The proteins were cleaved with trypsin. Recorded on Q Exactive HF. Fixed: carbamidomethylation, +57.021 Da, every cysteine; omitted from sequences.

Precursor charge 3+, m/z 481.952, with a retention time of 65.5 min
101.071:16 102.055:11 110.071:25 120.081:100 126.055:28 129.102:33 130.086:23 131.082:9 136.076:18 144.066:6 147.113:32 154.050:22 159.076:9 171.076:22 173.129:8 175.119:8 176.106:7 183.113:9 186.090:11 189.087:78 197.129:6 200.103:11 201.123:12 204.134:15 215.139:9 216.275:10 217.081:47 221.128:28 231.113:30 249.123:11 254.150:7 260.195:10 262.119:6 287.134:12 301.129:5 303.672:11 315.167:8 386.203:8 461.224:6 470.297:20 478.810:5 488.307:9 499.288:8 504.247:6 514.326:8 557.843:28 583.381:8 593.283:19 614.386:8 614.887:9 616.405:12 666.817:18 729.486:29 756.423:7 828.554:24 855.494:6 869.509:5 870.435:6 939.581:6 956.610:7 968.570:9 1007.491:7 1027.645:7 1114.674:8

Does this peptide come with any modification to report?
None.

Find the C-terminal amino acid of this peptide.
K = lysine.

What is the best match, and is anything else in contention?
SEISAQVLKEVIK, firm

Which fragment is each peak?
ion	m/z
immonium Q	101.071
immonium E	102.055
y1-H2O	129.102
y1-NH3	130.086
y1	147.113
a2	189.087
b2	217.081
y2	260.195
int. SAQ	287.134
int. SAQV	386.203
y4-H2O	470.297
y8++	478.810
y4	488.307
y9++	514.326
y10++	557.843
y11++	614.386
y11++ 13C	614.887
y5	616.405
y6	729.486
y7	828.554
y8-NH3	939.581
y8	956.610
y9	1027.645
y10	1114.674

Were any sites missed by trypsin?
Yes, 1; the enzyme did not cut after K9.

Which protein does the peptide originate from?
Arginine--tRNA ligase (argS, Q8DRW2), residues 86 to 98.

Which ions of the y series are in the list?
y1, y2, y4, y5, y6, y7, y8, y9, y10 and y11.

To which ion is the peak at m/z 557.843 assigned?
At m/z 557.843: y10++, corresponding to the last 10 residues (SAQVLKEVIK), charge 2+.